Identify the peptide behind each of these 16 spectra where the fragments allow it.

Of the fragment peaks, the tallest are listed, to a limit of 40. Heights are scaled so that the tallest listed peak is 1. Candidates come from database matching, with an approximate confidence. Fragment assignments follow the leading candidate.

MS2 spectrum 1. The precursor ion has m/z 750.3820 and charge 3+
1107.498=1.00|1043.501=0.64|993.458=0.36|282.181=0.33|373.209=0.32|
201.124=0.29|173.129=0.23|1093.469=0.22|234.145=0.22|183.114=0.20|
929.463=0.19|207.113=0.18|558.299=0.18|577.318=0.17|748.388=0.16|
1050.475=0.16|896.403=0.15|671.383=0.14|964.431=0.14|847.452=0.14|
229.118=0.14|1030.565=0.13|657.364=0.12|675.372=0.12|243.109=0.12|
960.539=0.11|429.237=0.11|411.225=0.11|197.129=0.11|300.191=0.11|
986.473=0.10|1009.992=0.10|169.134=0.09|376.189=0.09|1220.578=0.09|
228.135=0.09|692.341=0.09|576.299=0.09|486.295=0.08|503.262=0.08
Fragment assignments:
373.209,y3+
486.295,y4+
748.388,y6+
847.452,y7+
960.539,y8+
964.431,b10+
1093.469,b11+
Shortlist:
#1 AAGAESVQIDEPVLVFDLPEK with a sodium ion in place of a proton (+21.982 Da); the site is not settled (0.40)
#2 other (0.60)
Measured neutral mass: 2248.124 Da

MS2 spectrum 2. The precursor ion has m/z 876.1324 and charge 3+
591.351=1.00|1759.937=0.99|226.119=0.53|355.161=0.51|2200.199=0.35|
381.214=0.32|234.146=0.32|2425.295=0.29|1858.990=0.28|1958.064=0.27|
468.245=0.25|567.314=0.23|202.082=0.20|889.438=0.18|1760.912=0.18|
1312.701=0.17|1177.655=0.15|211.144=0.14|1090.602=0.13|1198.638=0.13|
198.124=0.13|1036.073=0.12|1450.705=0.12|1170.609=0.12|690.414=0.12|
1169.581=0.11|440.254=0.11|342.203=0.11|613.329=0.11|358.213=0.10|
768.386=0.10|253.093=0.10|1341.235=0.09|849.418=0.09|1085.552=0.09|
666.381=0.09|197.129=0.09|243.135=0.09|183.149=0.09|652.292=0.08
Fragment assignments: none made
Shortlist: unidentified
Measured neutral mass: 2625.375 Da

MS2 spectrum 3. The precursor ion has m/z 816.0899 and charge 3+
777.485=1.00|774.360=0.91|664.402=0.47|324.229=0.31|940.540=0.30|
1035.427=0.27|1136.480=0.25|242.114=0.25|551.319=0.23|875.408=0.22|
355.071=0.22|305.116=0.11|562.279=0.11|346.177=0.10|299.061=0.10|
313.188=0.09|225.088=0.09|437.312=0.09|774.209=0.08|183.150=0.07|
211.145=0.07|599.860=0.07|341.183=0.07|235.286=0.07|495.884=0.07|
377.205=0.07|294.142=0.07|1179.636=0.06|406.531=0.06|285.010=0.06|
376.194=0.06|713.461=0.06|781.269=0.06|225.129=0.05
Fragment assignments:
377.205,y3+
562.279,y5+
774.360,y7+
875.408,y8+
1035.427,y9+
1136.480,y10+
242.114,b2+
341.183,b3+
551.319,b5+
664.402,b6+
777.485,b7+
940.540,b8+
313.188,a3+
183.150,int. PL-CO
211.145,int. PL
324.229,int. PLL
437.312,int. PLLI
713.461,int. PLLIYL
Shortlist:
#1 (cam)-SPVPLLIYLSGLTC(cam)TPDNATEK (0.75)
#2 other (0.25)
Measured neutral mass: 2445.248 Da

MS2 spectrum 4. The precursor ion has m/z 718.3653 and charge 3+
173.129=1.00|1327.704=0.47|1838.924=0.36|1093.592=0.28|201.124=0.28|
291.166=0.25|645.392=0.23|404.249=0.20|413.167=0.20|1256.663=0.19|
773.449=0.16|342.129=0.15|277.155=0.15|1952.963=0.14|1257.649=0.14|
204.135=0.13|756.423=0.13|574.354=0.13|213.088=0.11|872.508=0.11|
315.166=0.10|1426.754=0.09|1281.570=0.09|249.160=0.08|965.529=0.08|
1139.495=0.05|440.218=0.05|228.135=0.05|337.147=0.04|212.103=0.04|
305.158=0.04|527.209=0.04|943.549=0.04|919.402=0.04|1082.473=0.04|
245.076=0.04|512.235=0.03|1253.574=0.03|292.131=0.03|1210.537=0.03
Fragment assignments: none made
Shortlist: no confident match
Measured neutral mass: 2152.074 Da

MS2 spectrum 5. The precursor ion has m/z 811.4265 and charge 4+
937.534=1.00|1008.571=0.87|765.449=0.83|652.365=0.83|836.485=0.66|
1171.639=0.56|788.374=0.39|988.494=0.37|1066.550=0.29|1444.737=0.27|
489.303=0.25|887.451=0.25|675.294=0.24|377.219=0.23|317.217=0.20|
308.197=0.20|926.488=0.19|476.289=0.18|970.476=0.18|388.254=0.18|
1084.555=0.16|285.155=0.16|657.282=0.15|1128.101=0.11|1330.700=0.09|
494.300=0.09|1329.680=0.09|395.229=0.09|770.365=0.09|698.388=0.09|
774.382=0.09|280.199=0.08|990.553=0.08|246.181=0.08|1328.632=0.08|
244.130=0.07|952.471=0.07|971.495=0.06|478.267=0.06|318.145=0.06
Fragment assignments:
246.181,y2+
317.217,y3+
388.254,y4+
489.303,y5+
652.365,y6+
765.449,y7+
836.485,y8+
937.534,y9+
1008.571,y10+
1171.639,y11+
1444.737,y14+
1128.101,y22++
285.155,b4+
675.294,b8+
788.374,b9+
887.451,b10+
988.494,b11+
990.553,y10-H2O+
657.282,b8-H2O+
770.365,b9-H2O+
970.476,b11-H2O+
244.130,int. ATA
308.197,int. PPI
395.229,int. VTPP
494.300,int. PPISV
Shortlist:
#1 AAAASSSEIVTPPISVFGIDGTYATALYTAAVK (0.99)
Elemental formula: C147H232N34O48
Explained intensity: 82%
Protein: ATP synthase subunit 5, mitochondrial (BJF96_g885, A0A2J8CW02)
Protein positions: 27-59
Measured neutral mass: 3241.677 Da

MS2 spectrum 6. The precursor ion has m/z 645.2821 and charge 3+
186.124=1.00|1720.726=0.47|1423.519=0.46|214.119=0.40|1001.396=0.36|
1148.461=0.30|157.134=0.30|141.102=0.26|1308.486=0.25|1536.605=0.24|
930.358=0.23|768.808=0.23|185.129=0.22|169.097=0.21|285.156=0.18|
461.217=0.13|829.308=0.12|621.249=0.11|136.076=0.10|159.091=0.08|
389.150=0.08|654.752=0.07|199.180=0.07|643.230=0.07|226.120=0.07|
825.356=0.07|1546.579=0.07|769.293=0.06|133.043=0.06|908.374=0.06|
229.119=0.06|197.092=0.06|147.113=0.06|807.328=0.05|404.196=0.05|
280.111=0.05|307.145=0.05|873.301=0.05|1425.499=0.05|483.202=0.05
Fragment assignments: none made
Shortlist: no confident match
Measured neutral mass: 1932.824 Da

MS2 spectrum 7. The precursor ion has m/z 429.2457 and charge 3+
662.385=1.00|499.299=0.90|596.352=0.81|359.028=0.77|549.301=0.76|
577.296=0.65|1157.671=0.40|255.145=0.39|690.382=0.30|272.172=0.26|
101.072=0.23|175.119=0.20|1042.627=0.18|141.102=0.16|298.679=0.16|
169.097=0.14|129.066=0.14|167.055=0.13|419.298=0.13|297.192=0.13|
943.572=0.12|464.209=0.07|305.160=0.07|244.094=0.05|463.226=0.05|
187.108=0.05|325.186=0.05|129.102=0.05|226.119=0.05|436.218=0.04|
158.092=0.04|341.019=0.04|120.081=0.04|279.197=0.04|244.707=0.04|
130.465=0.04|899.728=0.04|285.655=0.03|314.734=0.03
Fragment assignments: none made
Shortlist: not identified
Measured neutral mass: 1284.715 Da

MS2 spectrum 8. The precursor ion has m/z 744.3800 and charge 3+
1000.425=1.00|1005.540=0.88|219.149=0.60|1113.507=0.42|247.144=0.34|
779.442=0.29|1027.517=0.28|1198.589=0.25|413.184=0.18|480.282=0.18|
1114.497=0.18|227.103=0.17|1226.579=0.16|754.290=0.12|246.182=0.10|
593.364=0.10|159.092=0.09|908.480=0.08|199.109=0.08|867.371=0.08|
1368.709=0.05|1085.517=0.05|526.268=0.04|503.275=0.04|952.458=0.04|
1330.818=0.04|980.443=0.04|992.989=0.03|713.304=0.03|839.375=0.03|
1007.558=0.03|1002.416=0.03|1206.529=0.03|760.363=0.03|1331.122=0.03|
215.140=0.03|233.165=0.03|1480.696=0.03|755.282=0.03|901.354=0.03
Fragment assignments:
246.182,y2+
480.282,y4+
593.364,y5+
779.442,y6+
908.480,y7+
1005.540,y8+
503.275,y8++
1368.709,y11+
992.989,y17++
247.144,b2+
1000.425,b9+
1113.507,b10+
1226.579,b11+
219.149,a2+
1085.517,a10+
1198.589,a11+
199.109,int. PE-CO
215.140,int. IT
227.103,int. PE
413.184,int. PEW
526.268,int. IPEW
760.363,int. PEWLSF
159.092,imm W
Shortlist:
#1 VFITDDATDLIPEWLSFVK with a sodium ion in place of a proton (+21.982 Da) (unlocalised) (0.90)
Measured neutral mass: 2230.118 Da

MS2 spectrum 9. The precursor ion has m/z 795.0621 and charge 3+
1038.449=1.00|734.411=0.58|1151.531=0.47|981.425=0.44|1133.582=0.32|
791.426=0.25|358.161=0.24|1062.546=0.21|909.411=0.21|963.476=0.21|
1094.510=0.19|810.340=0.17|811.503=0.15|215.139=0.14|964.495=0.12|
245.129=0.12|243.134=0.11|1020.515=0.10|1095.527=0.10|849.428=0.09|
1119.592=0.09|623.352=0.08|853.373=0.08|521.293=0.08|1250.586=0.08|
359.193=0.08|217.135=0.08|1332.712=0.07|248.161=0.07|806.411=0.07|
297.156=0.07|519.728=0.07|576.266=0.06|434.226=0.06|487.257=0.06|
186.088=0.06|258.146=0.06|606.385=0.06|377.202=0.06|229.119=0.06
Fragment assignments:
248.161,y2+
377.202,y3+
734.411,y6+
849.428,y7+
963.476,y8+
1062.546,y9+
1133.582,y10+
186.088,b2+
810.340,b7+
909.411,b8+
1038.449,b9+
519.728,b9++
1151.531,b10+
576.266,b10++
1250.586,b11+
359.193,y3-H2O+
215.139,int. EI-CO
217.135,int. PF-CO
229.119,int. VE
243.134,int. EI
245.129,int. PF
487.257,int. PFIE
Shortlist:
#1 NAVEH(cam)SDVEIVAVNDPFIETK (0.45)
#2 NAVEHSD(cam)VEIVAVNDPFIETK (0.10)
#3 NAVE(cam)HSDVEIVAVNDPFIETK (0.10)
#4 other (0.35)
Positional isomers that this scan does not fully resolve.
Measured neutral mass: 2382.164 Da

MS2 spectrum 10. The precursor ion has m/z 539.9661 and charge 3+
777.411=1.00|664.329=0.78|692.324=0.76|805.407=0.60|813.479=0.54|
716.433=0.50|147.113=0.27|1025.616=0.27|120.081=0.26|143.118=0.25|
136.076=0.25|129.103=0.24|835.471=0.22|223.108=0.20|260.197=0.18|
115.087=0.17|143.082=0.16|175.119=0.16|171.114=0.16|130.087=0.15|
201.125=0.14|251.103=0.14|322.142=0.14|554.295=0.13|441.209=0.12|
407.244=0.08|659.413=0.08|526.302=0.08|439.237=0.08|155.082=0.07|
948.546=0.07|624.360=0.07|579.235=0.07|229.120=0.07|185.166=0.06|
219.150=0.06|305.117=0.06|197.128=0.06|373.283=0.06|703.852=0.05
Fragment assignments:
147.113,y1+
260.197,y2+
373.283,y3+
659.413,y7+
716.433,y8+
813.479,y9+
407.244,y9++
624.360,y13++
143.082,b2+
579.235,b6+
692.324,b7+
805.407,b8+
129.103,y1-H2O+
130.087,y1-NH3+
115.087,a2+
664.329,a7+
777.411,a8+
143.118,int. AV-CO
155.082,int. PG
171.114,int. AV
201.125,int. VE-CO
229.120,int. VE
441.209,int. PGGGTA
Shortlist:
#1 AAVEEGILPGGGTALIK plus a sodium ion in place of a proton (+21.982 Da), site not determined (0.90)
Measured neutral mass: 1616.876 Da

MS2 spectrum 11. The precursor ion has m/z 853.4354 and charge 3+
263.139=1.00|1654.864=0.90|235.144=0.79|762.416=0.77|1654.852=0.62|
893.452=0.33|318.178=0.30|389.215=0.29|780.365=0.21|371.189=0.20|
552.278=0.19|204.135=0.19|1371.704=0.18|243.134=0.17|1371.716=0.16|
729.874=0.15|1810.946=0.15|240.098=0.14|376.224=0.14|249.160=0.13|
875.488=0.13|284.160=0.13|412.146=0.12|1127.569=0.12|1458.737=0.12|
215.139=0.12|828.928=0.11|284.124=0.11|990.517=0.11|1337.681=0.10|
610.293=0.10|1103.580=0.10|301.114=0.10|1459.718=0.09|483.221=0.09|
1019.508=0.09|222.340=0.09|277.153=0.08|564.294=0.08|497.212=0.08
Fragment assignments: none made
Shortlist: unassigned
Measured neutral mass: 2557.284 Da

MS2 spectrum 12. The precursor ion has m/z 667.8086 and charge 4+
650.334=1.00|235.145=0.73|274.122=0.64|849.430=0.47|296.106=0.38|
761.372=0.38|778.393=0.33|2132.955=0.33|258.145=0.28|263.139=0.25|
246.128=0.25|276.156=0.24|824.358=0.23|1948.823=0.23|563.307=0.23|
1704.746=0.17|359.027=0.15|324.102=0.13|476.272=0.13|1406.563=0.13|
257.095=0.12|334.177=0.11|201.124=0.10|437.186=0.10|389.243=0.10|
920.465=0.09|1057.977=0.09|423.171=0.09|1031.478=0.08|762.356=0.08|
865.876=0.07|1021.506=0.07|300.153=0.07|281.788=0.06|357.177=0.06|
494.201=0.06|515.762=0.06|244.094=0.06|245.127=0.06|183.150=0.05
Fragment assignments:
276.156,y2+
389.243,y3+
476.272,y4+
563.307,y5+
650.334,y6+
778.393,y7+
849.430,y8+
920.465,y9+
1021.506,y10+
1948.823,y17+
1031.478,y18++
2132.955,y19+
274.122,b2+
437.186,b3+
1406.563,b11+
258.145,y2-H2O+
761.372,y7-NH3+
1057.977,y19-H2O++
246.128,a2+
201.124,int. SL
235.145,int. YV-CO
263.139,int. YV
296.106,int. C(cam)Y-CO
324.102,int. C(cam)Y
334.177,int. YVA
423.171,int. C(cam)YV
Shortlist:
#1 LC(cam)YVALDFEQEIQTAAQSSSLEK with a calcium ion in place of two protons (+37.947 Da); the site is not settled (0.90)
Measured neutral mass: 2667.205 Da

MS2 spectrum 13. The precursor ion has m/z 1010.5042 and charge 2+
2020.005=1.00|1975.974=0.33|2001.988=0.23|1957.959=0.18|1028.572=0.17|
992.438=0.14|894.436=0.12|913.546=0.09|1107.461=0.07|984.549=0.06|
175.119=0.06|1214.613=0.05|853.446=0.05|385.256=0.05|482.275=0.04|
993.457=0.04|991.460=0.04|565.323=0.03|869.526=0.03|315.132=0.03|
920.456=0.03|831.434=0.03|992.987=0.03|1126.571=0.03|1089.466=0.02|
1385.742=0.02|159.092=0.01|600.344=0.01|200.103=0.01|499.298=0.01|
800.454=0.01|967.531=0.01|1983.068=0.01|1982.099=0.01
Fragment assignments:
175.119,y1+
385.256,y3+
499.298,y4+
600.344,y5+
800.454,y7+
913.546,y8+
1028.572,y9+
853.446,y15++
200.103,b2+
315.132,b3+
992.438,b9+
1107.461,b10+
482.275,y4-NH3+
1089.466,b10-H2O+
2020.005,p+
Shortlist:
#1 AQDIQLVADDLTVTNPIR with a calcium ion in place of two protons (+37.947 Da) (unlocalised) (0.90)
Protein: Enolase (BJF96_g7533, A0A2J8FR21)
Protein positions: 314-331
Measured neutral mass: 2018.994 Da

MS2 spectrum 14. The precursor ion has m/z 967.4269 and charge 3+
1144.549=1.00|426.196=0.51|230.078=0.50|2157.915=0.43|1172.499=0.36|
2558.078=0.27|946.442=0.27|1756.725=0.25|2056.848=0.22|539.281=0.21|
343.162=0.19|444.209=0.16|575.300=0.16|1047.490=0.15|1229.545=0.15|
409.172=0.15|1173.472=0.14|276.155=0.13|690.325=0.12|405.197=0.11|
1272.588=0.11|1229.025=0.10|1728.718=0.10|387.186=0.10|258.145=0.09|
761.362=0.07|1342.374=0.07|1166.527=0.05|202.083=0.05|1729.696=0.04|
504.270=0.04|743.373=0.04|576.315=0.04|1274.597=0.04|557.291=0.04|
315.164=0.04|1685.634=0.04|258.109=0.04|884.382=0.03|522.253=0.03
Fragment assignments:
276.155,y2+
405.197,y3+
504.270,y4+
575.300,y5+
690.325,y6+
761.362,y7+
946.442,y9+
1047.490,y10+
1144.549,y11+
1272.588,y13+
884.382,y18++
2056.848,y21+
2157.915,y22+
1172.499,y23++
1229.025,y24++
2558.078,y25+
230.078,b2+
343.162,b3+
444.209,b4+
557.291,b5+
743.373,b6+
1756.725,b17+
258.145,y2-H2O+
387.186,y3-H2O+
426.196,b4-H2O+
539.281,b5-H2O+
202.083,a2+
315.164,a3+
1728.718,a17+
258.109,int. GEA
Shortlist:
#1 DNLTLWTSSDSGEAEGAPTGQADAVEEK + a sodium ion in place of a proton (+21.982 Da) (site open) (0.90)
Protein: 14-3-3 domain-containing protein (BJF96_g7438, A0A2J8BWQ1)
Protein positions: 227-254
Measured neutral mass: 2899.259 Da

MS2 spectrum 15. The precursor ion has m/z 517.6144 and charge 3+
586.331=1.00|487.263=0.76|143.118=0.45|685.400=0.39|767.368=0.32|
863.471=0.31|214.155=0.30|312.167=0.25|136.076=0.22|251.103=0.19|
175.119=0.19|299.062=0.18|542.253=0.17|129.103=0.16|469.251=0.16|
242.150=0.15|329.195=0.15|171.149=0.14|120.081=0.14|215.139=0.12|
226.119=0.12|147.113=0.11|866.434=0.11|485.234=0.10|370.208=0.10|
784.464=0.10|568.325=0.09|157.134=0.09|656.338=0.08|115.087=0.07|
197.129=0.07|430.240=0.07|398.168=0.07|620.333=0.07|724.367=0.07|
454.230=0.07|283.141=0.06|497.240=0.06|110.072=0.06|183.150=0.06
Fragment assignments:
175.119,y1+
329.195,y3+
430.240,y4+
487.263,y5+
586.331,y6+
685.400,y7+
784.464,y8+
242.150,b2+
370.208,b3+
485.234,b4+
542.253,b5+
767.368,b7+
866.434,b8+
312.167,y3-NH3+
469.251,y5-H2O+
568.325,y6-H2O+
214.155,a2+
226.119,int. PQ
283.141,int. GPQ
398.168,int. QDGP
Shortlist:
#1 (cam)-ALQDGPQVVVGTPGR (0.70)
#2 other (0.30)
Measured neutral mass: 1549.821 Da

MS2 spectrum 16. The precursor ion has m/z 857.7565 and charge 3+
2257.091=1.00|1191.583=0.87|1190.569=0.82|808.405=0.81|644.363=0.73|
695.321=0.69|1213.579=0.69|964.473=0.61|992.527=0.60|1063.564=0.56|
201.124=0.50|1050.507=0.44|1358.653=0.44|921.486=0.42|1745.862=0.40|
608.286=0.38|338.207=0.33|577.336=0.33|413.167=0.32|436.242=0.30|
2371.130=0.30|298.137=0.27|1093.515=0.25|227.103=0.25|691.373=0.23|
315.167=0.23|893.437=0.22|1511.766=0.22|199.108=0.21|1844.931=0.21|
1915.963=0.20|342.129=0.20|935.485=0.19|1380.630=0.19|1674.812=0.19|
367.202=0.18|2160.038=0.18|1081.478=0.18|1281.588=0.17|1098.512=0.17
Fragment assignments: none made
Shortlist: unassigned
Measured neutral mass: 2570.248 Da

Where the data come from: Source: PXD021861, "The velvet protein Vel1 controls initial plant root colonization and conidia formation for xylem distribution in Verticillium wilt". The sample was obtained from Verticillium dahliae JR2. Mycelium grown 72 h in potato dextrose medium; lysate GFP-Trap pull-down, glycine elution, chloroform-methanol precipitation, RapiGest, trypsin digestion, StageTip cleanup; nanoLC on PepMap C18 50 cm column, Q Exactive HF, HCD, label-free quantification. Enzyme used for proteolysis: trypsin. The mass spectrometer was Q Exactive HF. Fragment m/z values are singly charged equivalents where a charge could be assigned, and as recorded otherwise.